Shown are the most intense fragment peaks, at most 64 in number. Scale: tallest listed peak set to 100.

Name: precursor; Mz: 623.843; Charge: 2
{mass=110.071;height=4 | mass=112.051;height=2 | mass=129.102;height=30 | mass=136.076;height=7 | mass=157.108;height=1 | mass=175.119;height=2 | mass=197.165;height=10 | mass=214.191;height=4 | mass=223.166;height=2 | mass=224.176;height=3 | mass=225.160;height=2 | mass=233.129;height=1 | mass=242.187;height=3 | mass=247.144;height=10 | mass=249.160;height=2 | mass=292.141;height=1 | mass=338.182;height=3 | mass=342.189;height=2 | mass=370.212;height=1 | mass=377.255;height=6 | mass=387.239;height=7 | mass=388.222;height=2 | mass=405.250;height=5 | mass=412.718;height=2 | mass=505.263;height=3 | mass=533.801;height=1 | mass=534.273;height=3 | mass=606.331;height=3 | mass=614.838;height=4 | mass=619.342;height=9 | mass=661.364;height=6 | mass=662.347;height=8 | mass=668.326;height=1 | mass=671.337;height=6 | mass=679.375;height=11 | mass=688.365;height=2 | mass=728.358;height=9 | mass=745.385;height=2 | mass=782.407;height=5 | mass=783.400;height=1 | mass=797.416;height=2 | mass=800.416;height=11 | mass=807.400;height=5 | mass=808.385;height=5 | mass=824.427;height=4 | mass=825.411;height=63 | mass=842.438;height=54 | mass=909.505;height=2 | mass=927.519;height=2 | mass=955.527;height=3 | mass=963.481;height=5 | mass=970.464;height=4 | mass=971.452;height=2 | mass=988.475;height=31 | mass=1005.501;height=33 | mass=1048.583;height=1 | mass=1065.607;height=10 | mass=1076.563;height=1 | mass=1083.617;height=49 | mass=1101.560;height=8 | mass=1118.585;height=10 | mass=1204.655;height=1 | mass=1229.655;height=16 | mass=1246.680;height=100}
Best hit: KIYPGHGRRY, 99%
Modified residues: none; Explained intensity: 65%; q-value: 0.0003; Protein match: Large ribosomal subunit protein eL24 (RPL24, P83731); Protein positions: 12-21; Observed mass: 1245.671 Da; Stretches of unproven order: H6-R8
Peak assignments: 1246.680 p; 825.411 y7-NH3; 842.438 y7; 1005.501 y8; 988.475 y8-NH3; 1065.607 b9; 1118.585 y9; 728.358 y6-NH3; 1101.560 y9-NH3; 136.076 imm(Y); 387.239 b3-H2O; 671.337 y5-NH3; 661.364 int. PGHGRR; 377.255 a3; 405.250 b3; 214.191 a2; 614.838 p-H2O²⁺; 110.071 imm(H); 224.176 b2-H2O; 242.187 b2; 505.263 int. PGHGR; 534.273 y4-NH3; 338.182 y2; 745.385 y6; 688.365 y5; 909.505 b8; 225.160 b2-NH3; 388.222 b3-NH3; 292.141 int. PGH; 1048.583 b9-NH3

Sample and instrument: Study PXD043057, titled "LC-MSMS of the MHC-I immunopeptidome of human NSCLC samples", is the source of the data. Origin (species): Homo sapiens. The peptides under study were measured in the absence of a protease digestion step. Instrument of acquisition: orbitrap.